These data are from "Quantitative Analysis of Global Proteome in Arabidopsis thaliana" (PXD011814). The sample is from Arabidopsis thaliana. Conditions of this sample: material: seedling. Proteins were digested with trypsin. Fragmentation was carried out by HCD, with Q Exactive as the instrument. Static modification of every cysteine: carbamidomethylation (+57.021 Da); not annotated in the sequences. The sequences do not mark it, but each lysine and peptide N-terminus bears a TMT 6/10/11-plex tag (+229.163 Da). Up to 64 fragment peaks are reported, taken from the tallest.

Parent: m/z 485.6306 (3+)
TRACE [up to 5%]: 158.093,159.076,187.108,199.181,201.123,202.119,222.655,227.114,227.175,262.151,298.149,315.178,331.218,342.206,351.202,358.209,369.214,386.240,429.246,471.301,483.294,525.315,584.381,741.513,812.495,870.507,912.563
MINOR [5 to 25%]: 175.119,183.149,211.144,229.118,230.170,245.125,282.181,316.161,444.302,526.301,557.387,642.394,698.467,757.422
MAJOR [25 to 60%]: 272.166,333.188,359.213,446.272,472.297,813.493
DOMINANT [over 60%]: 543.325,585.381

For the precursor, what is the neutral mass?
Neutral mass: 1453.870 Da; formula: (m/z − 1.00728) × 3.

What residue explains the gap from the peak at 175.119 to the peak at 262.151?
A difference of 87.032 is observed; it matches serine (S), residue mass 87.032.

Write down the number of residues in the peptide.
Peptide length = 11 residues.

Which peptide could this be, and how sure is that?
1. EIIIDVPLASR	almost certain, 99%

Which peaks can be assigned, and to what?
543.325 (y5), 585.381 (b3), 472.297 (b2), 813.493 (b5), 272.166 (y5++), 446.272 (y4), 333.188 (y3), 359.213 (b1), 183.149 (int. PL-CO), 175.119 (y1), 211.144 (int. PL), 229.118 (int. ID), 757.422 (y7), 444.302 (a2), 698.467 (b4), 642.394 (y6), 282.181 (int. PLA), 526.301 (y5-NH3), 316.161 (y3-NH3), 245.125 (y2-NH3), 557.387 (a3), 230.170 (intact tag), 331.218 (a1), 158.093 (y1-NH3), 525.315 (y5-H2O), 262.151 (y2), 429.246 (y4-NH3), 369.214 (int. PLAS), 912.563 (b6), 483.294 (y9-H2O++), 342.206 (int. IID), 315.178 (y3-H2O), 199.181 (int. II-CO), 870.507 (y8), 159.076 (int. AS), 201.123 (int. ID-CO), 227.175 (int. II)